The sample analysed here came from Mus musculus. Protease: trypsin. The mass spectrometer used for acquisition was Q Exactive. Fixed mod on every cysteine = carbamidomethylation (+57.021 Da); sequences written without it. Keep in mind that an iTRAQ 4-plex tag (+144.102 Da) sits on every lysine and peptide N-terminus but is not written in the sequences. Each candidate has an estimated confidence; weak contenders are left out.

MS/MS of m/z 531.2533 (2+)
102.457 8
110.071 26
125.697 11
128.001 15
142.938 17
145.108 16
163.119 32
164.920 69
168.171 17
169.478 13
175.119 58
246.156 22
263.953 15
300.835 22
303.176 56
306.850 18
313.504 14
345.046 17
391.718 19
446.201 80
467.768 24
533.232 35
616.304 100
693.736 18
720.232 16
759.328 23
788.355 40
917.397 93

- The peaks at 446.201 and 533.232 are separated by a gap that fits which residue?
  Here the gap is 87.031, a match for serine (S) with its residue mass of 87.032.

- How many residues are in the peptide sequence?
  8 residues in total.

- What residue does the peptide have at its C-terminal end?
  It is arginine (R).

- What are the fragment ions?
  616.304 y5, 446.201 b3, 175.119 y1, 303.176 y2, 788.355 y7, 533.232 b4, 759.328 b6, 246.156 a1, 145.108 whole tag

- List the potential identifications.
  EGDSPEQR
How sure: almost certain
Other contenders: -

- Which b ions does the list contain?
  b3, b4 and b6.

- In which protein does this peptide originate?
  Mitochondrial protein C2orf69 homolog (Q9D9H8), residues 74 to 81.

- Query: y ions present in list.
  y1, y2, y5 and y7.